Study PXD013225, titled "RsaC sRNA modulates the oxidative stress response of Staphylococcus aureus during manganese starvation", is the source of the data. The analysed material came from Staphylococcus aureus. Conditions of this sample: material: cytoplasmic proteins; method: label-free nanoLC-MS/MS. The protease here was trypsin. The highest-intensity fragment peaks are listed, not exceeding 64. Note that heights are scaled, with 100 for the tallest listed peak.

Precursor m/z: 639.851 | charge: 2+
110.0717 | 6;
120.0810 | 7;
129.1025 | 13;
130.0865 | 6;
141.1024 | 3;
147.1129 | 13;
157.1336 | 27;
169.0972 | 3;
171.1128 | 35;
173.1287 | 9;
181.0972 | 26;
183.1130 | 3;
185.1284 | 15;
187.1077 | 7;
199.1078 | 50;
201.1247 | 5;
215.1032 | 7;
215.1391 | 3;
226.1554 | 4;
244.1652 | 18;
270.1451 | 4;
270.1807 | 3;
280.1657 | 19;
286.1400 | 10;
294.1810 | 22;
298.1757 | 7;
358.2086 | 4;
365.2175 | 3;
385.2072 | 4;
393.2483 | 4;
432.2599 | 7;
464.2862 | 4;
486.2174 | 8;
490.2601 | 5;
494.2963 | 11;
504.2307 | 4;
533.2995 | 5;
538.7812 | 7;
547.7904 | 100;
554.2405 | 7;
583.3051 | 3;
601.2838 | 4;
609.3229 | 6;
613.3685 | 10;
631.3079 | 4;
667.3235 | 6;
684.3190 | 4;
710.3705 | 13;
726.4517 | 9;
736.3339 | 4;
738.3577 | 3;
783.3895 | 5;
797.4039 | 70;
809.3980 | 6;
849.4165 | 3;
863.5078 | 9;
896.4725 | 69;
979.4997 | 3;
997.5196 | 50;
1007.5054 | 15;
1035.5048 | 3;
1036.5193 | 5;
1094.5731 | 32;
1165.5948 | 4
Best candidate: IAPTVSTDTVFK (very high)
Mods: none
Share of listed intensity explained: 79%
Cleavages seen: 11 of 11
Neutral mass: 1277.687 Da
Stretches of unproven order: none
Peak labels: 120.0810 [imm F]; 129.1025 [y1-H2O]; 130.0865 [y1-NH3]; 141.1024 [internal AP-CO]; 147.1129 [y1]; 157.1336 [a2]; 169.0972 [internal AP]; 171.1128 [internal PT-CO]; 173.1287 [internal TV-CO]; 181.0972 [internal PT-H2O]; 183.1130 [internal TV-H2O]; 185.1284 [b2]; 187.1077 [internal VS]; 199.1078 [internal PT]; 201.1247 [internal TV]; 270.1451 [internal APT]; 280.1657 [internal PTV-H2O]; 294.1810 [y2]; 298.1757 [internal PTV]; 365.2175 [b4-H2O]; 385.2072 [internal PTVS]; 393.2483 [y3]; 464.2862 [b5-H2O]; 490.2601 [y9-H2O²⁺]; 494.2963 [y4]; 538.7812 [y10-H2O²⁺]; 547.7904 [y10²⁺]; 583.3051 [y11²⁺]; 601.2838 [internal PTVSTD]; 609.3229 [y5]; 710.3705 [y6]; 797.4039 [y7]; 896.4725 [y8]; 979.4997 [y9-H2O]; 997.5196 [y9]; 1094.5731 [y10]
Probably mixed in: DVAMHIAAINPK, charge 2, m/z 640.35; its peaks: 215.1032 [b2]; 244.1652 [y2]; 286.1400 [b3]; 358.2086 [y3]; 554.2405 [b5]; 613.3685 [y6]; 667.3235 [b6]; 726.4517 [y7]; 738.3577 [b7]; 809.3980 [b8]; 863.5078 [y8]; 1036.5193 [b10]